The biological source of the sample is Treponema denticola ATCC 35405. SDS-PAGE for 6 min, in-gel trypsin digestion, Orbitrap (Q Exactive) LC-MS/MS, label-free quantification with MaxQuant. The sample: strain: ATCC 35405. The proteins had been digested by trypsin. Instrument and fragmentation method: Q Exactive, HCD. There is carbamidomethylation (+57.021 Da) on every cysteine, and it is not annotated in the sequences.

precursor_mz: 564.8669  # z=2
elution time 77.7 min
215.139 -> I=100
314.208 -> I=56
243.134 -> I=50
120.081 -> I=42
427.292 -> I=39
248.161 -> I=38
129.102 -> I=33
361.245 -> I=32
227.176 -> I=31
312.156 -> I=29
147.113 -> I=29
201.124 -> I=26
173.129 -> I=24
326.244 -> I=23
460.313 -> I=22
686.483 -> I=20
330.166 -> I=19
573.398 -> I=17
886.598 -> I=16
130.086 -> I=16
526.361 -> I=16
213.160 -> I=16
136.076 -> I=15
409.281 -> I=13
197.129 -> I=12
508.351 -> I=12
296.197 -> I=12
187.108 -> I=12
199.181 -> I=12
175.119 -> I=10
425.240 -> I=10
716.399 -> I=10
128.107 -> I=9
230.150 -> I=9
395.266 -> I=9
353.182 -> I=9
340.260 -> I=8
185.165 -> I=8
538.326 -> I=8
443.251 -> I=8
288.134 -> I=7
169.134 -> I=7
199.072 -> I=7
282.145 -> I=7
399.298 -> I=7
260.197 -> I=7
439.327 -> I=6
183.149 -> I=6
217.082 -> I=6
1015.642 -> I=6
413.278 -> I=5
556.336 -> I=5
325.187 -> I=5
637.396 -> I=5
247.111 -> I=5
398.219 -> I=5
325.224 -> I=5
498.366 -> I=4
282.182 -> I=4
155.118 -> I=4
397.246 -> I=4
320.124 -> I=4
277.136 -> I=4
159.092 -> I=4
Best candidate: IESILLVITK
Conf.: firm
Chemical formula: C53H97N11O15 | Precursor error: +2.4 ppm | Organism: Treponema denticola | Observed mass: 1127.719 Da | Order not fixed by the main ion series: none
Marked peaks: 129.10 y1-18, 130.09 y1-17, 147.11 y1, 173.13 SI-28 internal, 185.17 LV-28 internal, 199.07 ES-18 internal, 199.18 IL-28 internal, 201.12 SI internal, 213.16 LV internal, 215.14 a2, 217.08 ES internal, 227.18 IL internal, 230.15 y2-18, 243.13 b2, 248.16 y2, 296.20 SIL-18 internal, 312.16 b3-18, 314.21 SIL internal, 326.24 LLV internal, 330.17 b3, 340.26 ILL internal, 361.25 y3, 425.24 b4-18, 427.29 SILL internal, 439.33 ILLV internal, 443.25 b4, 460.31 y4, 538.33 b5-18, 556.34 b5, 573.40 y5, 686.48 y6, 886.60 y8, 1015.64 y9